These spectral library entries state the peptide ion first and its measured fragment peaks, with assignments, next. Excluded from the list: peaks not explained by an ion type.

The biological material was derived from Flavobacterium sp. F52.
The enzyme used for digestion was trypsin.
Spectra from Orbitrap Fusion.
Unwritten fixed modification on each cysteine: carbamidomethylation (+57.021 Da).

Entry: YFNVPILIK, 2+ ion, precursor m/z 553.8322
<peaks>
796.526	100.0 <y7>
583.416	89.3 <y5>
283.145	35.8 <a2>
943.595	26.2 <y8>
425.182	23.7 <b3>
682.483	23.1 <y6>
324.228	13.9 <internal-PIL>
437.310	11.8 <internal-PILI>
311.139	8.6 <b2>
373.280	7.3 <y3>
496.256	6.7 <a4>
779.502	5.8 <y7-NH3>
524.253	5.0 <b4>
424.254	3.6 <internal-NVPI>
486.370	3.4 <y4>
926.564	2.5 <y8-NH3>
472.300	2.4 <y8++>
847.469	2.3 <b7>
545.320	1.8 <prec-NH3++>
311.172	1.5 <internal-NVP>
260.198	1.5 <y2>
458.240	1.4 <internal-FNVP>
</peaks>
Posterior probability: 0.99

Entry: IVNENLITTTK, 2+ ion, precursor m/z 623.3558
<peaks>
1033.549	100.0 <y9>
450.254	35.7 <y4>
790.463	27.6 <y7>
563.338	23.9 <y5>
919.506	22.8 <y8>
676.420	12.7 <y6>
471.218	11.0 <internal-NENL>
1132.617	9.8 <y10>
614.836	9.2 <prec-NH3++>
517.279	8.5 <y9++>
567.310	6.6 <y10++ iso1>
566.810	6.6 <y10++>
358.136	6.6 <internal-NEN>
508.770	6.1 <y9-NH3++>
349.208	5.6 <y3>
1016.521	5.4 <y9-NH3>
327.203	5.3 <b3>
570.287	5.1 <b5>
456.244	4.4 <b4>
683.370	3.6 <b6>
558.303	3.4 <y10-NH3++>
902.475	2.8 <y8-NH3>
248.163	2.6 <y2>
666.341	2.5 <b6-NH3>
341.217	2.4 <internal-NLI>
614.348	2.3 <prec-H2O++>
</peaks>
Posterior probability: 0.98

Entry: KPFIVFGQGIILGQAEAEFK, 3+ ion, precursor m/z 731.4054
<peaks>
879.416	100.0 <y8>
992.503	34.5 <y9>
600.858	28.8 <b11++>
544.320	24.1 <b10++>
974.541	23.6 <b9>
822.394	22.3 <y7>
1105.582	18.1 <y10>
694.337	17.5 <y6>
1087.633	17.4 <b10>
623.301	11.6 <y5>
487.773	11.2 <b9++>
553.300	10.4 <y10++>
535.803	6.3 <b10-NH3++>
496.757	5.4 <y9++>
440.210	5.3 <y8++>
1200.712	5.2 <b11>
862.395	4.8 <y8-NH3>
657.402	4.6 <b12++>
486.303	4.6 <b4>
917.522	4.1 <b8>
585.375	3.7 <b5>
805.374	3.2 <y7-NH3>
535.312	3.1 <b10-H2O++>
638.352	3.1 <y12++>
494.252	3.1 <y4>
676.335	3.0 <y6-H2O>
284.197	2.9 <internal-GII>
</peaks>
Posterior probability: 0.99

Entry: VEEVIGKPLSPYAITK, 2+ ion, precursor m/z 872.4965
<peaks>
989.564	100.0 <y9>
758.441	50.7 <y14++>
457.232	46.0 <b4>
627.331	33.8 <b6>
358.162	33.2 <b3>
692.387	24.3 <y6>
248.163	22.9 <y2>
570.309	20.8 <b5>
863.491	19.0 <prec-H2O++>
644.375	17.3 <y12++>
542.316	15.5 <a5>
429.234	14.8 <a4>
779.424	13.8 <y7>
693.916	12.0 <y13++>
340.149	7.0 <b3-H2O>
</peaks>
Posterior probability: 0.99

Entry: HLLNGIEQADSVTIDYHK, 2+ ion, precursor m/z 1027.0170
<peaks>
1018.518	100.0 <prec-NH3++>
953.964	71.4 <b17++>
648.382	62.5 <b6>
776.396	62.1 <y6>
447.231	57.6 <y3>
1018.005	55.9 <prec-H2O++>
364.231	46.5 <b3>
562.261	39.2 <y4>
777.420	29.4 <b7>
1077.524	28.6 <y9>
284.172	24.1 <y2>
346.229	16.3 <b3-H2O>
885.444	16.3 <b16++>
535.300	15.5 <b5>
251.148	13.5 <b2>
223.159	12.6 <a2>
901.952	11.0 <y16++>
630.298	10.6 <y11-NH3++>
958.505	9.8 <y17++>
1148.562	9.8 <y10>
</peaks>
Posterior probability: 0.99

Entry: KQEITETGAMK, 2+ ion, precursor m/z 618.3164
<peaks>
609.805	100.0 <prec-NH3++>
979.475	80.7 <y9>
737.348	63.8 <y7>
850.433	35.7 <y8>
1107.536	28.9 <y10>
507.259	23.6 <y5>
958.483	23.1 <b9>
545.260	22.1 <b10++>
609.316	20.4 <prec-H2O++>
386.211	12.7 <b3>
278.156	11.4 <y2>
636.301	10.9 <y6>
554.266	10.1 <y10++>
499.286	10.0 <b4>
887.445	9.9 <b8>
1089.529	9.8 <b10>
406.214	9.5 <y4>
729.374	9.3 <b6>
368.194	9.2 <b3-H2O>
600.339	9.2 <b5>
257.163	8.9 <b2>
240.136	8.8 <b2-NH3>
435.215	8.7 <b8-H2O++>
1090.517	8.1 <y10-NH3>
349.189	7.5 <y3>
471.290	6.9 <a4>
407.211	5.4 <b7-NH3++>
832.427	4.9 <y8-H2O>
</peaks>
Posterior probability: 0.99